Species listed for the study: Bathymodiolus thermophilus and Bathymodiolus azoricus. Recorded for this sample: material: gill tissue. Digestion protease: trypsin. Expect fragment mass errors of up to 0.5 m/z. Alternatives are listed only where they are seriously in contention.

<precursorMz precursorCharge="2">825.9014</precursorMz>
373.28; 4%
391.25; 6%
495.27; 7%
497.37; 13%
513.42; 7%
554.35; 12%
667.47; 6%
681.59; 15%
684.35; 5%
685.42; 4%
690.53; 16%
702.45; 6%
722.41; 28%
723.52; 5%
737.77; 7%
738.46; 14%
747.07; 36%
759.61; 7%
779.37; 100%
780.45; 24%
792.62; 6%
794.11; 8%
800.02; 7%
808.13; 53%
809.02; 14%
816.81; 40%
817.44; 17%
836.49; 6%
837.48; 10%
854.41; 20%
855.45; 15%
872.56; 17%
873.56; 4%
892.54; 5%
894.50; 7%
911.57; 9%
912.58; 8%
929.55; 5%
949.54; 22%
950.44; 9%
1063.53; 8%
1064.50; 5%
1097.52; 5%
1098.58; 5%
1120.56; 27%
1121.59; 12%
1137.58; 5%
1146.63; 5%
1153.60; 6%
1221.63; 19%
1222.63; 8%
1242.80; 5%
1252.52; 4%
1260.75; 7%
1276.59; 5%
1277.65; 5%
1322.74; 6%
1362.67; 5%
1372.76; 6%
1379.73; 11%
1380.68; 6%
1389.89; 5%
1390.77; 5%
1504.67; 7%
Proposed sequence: SAIGTTGNGIGPAYEDK
Match probability: 99%
Formula: C70H111N19O27; Precursor error: -0.9 ppm; Share of listed intensity explained: 68%; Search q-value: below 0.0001; Order taken from the database: S1-A2, P12-A13, E15-D16
Peak assignments: y3-H2O (373.28), y3 (391.25), b6-H2O (513.42), y4 (554.35), y14-H2O(2+) (681.59), b8-H2O (684.35), y14(2+) (690.53), b8 (702.45), y6 (722.41), y6 iso1 (723.52), y15(2+) (747.07), y7 (779.37), y7 iso1 (780.45), parent-H2O(2+) (816.81), b10-H2O (854.41), b10 (872.56), b10 iso1 (873.56), y8 (892.54), b11-H2O (911.57), b11 (929.55), y9 (949.54), y9 iso1 (950.44), y10 (1063.53), y10 iso1 (1064.50), b13 (1097.52), y11 (1120.56), y11 iso1 (1121.59), y12 (1221.63), y12 iso1 (1222.63), b14-H2O (1242.80), b14 (1260.75), y13 (1322.74), y14-NH3 (1362.67), b15-NH3 (1372.76), y14 (1379.73), y14 iso1 (1380.68), b16 (1504.67)